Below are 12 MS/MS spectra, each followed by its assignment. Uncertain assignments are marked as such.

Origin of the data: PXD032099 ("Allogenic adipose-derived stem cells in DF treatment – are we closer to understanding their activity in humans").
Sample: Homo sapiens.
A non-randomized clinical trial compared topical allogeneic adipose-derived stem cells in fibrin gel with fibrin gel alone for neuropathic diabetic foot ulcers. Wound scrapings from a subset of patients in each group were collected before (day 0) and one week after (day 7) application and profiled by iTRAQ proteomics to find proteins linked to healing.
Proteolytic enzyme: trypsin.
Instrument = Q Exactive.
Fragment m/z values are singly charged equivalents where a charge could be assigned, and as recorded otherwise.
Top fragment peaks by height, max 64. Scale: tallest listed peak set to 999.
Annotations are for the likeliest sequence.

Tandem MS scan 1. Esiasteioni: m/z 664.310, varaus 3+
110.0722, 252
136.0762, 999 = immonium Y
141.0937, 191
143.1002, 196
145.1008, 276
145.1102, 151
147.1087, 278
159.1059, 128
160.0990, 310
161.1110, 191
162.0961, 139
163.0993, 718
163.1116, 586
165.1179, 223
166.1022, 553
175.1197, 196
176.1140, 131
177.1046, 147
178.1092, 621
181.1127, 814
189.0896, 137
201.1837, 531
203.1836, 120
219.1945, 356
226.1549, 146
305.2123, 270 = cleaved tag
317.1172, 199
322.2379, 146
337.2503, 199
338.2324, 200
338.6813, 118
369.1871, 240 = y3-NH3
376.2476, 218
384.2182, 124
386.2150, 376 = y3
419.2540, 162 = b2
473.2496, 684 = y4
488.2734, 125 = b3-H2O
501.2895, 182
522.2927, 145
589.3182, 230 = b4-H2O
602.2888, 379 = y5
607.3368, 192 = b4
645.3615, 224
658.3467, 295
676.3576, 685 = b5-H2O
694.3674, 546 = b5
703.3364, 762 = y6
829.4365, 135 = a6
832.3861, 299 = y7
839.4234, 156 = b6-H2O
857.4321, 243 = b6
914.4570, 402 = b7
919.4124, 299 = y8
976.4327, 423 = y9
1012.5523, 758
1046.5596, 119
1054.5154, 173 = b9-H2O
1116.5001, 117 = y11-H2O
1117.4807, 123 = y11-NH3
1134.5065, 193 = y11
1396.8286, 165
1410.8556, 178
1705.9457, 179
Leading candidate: (+304.21)-GGSTSYGTGSETESPRN
ID confidence: 99%
Formula: C73[13C]7H127N24[15N]O34 | Matched intensity: 43% | Organism: Homo sapiens | Measured neutral mass: 1989.908 Da | Peptide ends: one end was not made by the enzyme

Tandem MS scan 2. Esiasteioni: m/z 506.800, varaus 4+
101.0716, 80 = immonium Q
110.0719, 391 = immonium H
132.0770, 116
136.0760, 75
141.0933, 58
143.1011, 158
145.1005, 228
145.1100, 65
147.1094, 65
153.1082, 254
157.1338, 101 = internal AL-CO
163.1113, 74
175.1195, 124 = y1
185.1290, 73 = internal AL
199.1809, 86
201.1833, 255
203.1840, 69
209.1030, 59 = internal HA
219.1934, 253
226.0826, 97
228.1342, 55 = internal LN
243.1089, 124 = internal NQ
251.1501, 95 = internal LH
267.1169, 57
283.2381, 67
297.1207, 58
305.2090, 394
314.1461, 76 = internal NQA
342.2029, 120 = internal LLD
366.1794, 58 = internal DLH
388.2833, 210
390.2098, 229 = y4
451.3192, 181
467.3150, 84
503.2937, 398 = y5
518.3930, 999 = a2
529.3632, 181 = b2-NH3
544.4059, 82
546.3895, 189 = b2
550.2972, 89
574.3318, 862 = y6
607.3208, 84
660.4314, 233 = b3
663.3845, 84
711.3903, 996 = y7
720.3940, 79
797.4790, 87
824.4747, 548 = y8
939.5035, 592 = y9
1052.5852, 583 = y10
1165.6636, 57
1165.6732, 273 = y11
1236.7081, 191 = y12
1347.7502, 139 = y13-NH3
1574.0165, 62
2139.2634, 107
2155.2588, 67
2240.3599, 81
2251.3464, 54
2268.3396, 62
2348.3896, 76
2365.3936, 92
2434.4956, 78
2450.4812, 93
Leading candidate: (+304.21)-KLNQALLDLHALGSAR
ID confidence: 90%
Not ruled out: K(+304.21)LNQALLDLHALGSAR 5%
These differ only in where the modification sits.
Formula: C82[13C]7H154N27[15N]O25 | Matched intensity: 65% | Organism: Homo sapiens | Measured neutral mass: 2023.171 Da

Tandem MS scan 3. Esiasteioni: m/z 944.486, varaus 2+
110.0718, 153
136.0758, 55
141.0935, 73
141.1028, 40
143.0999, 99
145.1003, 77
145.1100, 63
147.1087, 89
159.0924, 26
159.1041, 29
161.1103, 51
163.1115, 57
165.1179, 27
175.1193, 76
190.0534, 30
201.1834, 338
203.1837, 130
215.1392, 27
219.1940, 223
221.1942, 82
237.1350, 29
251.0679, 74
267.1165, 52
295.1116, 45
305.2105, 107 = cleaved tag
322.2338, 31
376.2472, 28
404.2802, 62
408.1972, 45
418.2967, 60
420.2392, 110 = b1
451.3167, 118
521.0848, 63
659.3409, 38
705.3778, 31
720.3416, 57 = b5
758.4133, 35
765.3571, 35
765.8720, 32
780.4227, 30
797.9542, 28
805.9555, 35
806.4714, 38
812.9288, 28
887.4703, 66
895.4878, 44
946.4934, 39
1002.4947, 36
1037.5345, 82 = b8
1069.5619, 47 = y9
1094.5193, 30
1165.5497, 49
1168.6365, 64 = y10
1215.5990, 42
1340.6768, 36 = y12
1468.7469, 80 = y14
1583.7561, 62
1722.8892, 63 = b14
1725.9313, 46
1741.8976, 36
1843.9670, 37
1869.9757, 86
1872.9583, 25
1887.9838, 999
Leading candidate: (+304.21)-DGAGDVAFIRESTVF
ID confidence: 80%
Measured neutral mass: 1886.957 Da

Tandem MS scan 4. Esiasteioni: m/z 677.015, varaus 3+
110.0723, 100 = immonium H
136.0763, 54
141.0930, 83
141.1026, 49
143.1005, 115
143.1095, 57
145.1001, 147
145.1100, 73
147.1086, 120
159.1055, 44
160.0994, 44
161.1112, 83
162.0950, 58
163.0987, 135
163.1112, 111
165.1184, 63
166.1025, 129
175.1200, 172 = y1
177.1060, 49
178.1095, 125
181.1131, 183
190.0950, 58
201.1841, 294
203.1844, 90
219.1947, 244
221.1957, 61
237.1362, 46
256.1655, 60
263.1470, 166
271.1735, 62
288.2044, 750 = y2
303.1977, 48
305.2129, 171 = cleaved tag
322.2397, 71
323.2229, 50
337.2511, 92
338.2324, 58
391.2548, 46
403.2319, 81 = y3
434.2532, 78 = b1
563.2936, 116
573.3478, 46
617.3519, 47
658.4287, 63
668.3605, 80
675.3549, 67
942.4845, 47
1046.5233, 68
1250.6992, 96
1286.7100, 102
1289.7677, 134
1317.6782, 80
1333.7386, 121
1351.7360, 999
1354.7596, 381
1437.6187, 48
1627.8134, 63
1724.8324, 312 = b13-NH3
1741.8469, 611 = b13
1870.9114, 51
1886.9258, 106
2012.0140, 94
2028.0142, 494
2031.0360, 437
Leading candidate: (+304.21)-EELQQTAGRHGDDLR
ID confidence: 55%
Measured neutral mass: 2028.023 Da

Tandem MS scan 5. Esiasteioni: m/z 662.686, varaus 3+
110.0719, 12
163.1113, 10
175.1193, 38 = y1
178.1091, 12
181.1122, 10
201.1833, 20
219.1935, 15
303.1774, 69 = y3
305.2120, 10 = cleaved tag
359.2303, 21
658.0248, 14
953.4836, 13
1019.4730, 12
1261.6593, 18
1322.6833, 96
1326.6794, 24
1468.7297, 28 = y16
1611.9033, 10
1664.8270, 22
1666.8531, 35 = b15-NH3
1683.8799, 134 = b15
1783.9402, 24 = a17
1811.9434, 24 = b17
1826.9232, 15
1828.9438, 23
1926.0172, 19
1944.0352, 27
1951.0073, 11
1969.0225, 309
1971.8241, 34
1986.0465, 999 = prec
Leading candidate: (+304.21)-GRP(+15.99)GLP(+15.99)GAAGARGNDGAR
ID confidence: 30%
Measured neutral mass: 1985.036 Da

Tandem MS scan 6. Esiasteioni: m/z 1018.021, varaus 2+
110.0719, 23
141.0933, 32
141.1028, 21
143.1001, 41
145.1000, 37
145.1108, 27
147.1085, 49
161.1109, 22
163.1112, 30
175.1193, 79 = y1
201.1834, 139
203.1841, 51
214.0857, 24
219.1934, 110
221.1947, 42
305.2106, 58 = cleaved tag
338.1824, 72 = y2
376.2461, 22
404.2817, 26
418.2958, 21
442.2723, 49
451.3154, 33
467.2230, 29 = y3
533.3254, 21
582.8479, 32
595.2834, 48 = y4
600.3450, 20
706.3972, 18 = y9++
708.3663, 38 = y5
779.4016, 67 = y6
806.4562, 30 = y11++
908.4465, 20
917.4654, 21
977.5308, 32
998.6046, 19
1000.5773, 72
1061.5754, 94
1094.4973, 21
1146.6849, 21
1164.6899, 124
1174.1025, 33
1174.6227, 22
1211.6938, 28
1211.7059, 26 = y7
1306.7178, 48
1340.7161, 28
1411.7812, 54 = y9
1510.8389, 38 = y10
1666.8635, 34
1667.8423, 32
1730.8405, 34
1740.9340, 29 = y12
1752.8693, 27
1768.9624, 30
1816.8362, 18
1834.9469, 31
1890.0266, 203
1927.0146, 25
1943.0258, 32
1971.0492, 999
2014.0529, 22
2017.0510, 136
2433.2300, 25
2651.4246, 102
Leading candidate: FM(+15.99)ETVAEK(+304.21)ALQEYR
ID confidence: 90%
Formula: C83[13C]7H143N22[15N]O28S | Matched intensity: 15% | Organism: Homo sapiens | Measured neutral mass: 2034.027 Da

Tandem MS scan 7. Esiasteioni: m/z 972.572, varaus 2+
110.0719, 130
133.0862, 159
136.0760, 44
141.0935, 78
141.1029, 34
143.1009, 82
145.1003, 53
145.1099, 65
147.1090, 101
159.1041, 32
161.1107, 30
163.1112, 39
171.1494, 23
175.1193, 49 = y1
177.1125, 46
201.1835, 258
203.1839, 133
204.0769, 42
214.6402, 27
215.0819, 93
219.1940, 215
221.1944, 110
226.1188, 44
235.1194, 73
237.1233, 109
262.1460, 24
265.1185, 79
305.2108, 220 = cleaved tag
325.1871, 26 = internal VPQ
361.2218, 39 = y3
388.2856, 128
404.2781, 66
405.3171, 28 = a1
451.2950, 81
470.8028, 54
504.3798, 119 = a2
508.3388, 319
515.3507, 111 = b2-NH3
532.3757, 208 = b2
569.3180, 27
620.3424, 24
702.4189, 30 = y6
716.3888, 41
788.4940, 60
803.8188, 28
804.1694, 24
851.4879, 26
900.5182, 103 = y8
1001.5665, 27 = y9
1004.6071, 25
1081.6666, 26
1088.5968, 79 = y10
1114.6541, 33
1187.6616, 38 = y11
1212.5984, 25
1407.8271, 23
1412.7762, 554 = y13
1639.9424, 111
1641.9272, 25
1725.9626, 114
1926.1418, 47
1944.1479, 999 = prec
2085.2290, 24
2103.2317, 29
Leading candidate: (+304.21)-KVPQVSTPTLVEVSR
ID confidence: 95%
Formula: C79[13C]7H150N23[15N]O26 | Matched intensity: 43% | Measured neutral mass: 1943.129 Da

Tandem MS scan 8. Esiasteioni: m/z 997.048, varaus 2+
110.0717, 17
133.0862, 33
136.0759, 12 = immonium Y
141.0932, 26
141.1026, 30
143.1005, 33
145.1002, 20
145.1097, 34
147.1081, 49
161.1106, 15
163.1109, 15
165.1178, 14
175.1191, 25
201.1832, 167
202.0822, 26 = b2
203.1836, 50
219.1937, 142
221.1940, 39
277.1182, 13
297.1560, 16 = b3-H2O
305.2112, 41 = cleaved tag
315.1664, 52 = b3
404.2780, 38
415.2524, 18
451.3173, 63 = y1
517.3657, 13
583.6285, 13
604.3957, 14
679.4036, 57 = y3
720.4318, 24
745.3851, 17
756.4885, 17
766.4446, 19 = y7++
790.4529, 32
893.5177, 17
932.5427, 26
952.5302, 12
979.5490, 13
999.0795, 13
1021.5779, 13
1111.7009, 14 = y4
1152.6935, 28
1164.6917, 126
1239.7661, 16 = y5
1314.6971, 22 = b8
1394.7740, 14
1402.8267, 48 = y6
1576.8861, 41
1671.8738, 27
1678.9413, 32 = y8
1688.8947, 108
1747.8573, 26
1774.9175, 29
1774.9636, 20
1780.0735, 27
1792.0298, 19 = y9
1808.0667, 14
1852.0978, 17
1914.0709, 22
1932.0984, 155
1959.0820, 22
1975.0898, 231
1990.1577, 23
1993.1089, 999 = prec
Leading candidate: NSLFEYQK(+304.21)NNK(+304.21)
ID confidence: 90%
Formula: C75[13C]14H141N23[15N]2O26 | Matched intensity: 43% | Organism: Homo sapiens | Measured neutral mass: 1992.081 Da

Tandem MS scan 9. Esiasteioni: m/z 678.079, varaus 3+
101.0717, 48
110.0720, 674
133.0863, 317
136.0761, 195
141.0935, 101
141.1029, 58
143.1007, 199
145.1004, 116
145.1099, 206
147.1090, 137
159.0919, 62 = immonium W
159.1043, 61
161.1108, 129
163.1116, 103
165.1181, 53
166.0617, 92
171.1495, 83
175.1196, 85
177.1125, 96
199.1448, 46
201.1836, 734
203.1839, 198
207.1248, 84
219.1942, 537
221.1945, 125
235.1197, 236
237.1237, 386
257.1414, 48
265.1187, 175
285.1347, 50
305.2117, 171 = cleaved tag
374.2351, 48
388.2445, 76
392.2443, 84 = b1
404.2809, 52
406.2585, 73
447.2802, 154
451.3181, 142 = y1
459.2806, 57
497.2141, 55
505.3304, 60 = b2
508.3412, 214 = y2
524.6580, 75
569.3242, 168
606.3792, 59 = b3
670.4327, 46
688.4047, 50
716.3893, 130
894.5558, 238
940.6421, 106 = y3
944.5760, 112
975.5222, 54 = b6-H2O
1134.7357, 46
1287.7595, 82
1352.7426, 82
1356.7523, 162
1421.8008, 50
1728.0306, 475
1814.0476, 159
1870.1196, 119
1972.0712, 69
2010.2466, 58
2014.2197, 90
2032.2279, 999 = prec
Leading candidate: (+304.21)-SLTWNSVK(+304.21)GK(+304.21)
ID confidence: 85%
Formula: C71[13C]21H154N23[15N]3O24 | Matched intensity: 19% | Organism: Homo sapiens | Measured neutral mass: 2031.215 Da | Peptide ends: one end was not made by the enzyme

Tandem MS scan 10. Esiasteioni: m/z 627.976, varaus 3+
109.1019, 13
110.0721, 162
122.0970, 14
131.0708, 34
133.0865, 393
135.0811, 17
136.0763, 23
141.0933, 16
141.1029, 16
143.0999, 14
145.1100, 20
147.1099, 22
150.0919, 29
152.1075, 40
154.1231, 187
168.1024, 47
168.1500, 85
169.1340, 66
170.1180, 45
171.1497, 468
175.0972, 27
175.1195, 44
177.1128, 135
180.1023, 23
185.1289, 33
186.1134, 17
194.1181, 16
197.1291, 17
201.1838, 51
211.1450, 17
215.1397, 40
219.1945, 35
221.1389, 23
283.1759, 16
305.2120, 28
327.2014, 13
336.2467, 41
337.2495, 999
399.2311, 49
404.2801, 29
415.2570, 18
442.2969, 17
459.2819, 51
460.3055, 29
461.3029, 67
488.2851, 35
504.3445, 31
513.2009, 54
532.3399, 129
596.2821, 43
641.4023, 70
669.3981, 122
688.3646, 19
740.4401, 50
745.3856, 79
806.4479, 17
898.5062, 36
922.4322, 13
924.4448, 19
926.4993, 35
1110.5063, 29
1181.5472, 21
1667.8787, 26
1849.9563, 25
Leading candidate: no peptide assigned
Measured neutral mass: 1880.906 Da

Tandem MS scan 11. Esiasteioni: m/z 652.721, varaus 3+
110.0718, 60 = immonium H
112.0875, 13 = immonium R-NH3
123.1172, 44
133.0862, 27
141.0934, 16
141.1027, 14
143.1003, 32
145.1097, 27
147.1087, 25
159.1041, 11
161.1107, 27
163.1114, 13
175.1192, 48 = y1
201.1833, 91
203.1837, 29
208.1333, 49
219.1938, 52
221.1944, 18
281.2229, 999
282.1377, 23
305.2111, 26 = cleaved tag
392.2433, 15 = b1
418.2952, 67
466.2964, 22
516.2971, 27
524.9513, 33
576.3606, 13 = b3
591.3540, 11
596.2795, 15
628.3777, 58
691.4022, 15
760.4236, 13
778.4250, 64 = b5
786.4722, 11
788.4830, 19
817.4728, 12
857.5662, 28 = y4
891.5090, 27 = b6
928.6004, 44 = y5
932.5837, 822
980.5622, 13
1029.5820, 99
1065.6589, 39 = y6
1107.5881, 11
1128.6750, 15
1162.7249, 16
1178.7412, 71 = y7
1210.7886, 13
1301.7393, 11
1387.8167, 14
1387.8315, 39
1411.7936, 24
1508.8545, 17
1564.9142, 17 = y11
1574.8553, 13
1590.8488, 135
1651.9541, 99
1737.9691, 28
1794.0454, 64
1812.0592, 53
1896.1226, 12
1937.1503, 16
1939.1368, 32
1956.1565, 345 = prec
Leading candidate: (+304.21)-SALSDLHAHK(+304.21)LR
ID confidence: 90%
Formula: C72[13C]14H146N26[15N]2O23 | Matched intensity: 19% | Organism: Homo sapiens | Measured neutral mass: 1955.141 Da | Peptide ends: one end was not made by the enzyme

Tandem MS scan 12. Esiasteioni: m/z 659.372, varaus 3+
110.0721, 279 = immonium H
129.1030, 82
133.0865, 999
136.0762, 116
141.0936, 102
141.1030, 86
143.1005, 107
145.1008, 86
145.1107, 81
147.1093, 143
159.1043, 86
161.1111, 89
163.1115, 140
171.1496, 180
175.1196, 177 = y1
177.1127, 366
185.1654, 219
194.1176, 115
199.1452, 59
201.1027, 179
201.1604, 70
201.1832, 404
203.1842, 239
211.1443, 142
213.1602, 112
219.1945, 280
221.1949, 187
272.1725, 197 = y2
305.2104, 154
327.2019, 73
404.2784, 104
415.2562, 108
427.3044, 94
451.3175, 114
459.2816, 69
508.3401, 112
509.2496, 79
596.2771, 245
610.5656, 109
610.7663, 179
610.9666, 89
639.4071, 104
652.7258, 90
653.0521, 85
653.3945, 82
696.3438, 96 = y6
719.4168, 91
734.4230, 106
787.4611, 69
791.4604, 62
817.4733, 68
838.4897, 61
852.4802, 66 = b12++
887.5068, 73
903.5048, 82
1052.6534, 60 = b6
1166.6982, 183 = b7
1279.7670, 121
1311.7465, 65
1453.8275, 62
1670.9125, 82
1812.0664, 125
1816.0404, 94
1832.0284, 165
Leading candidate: (+304.21)-HRVILENIASHEPR picked at isotope +1
ID confidence: 65%
Measured neutral mass: 1975.094 Da (M+1 peak)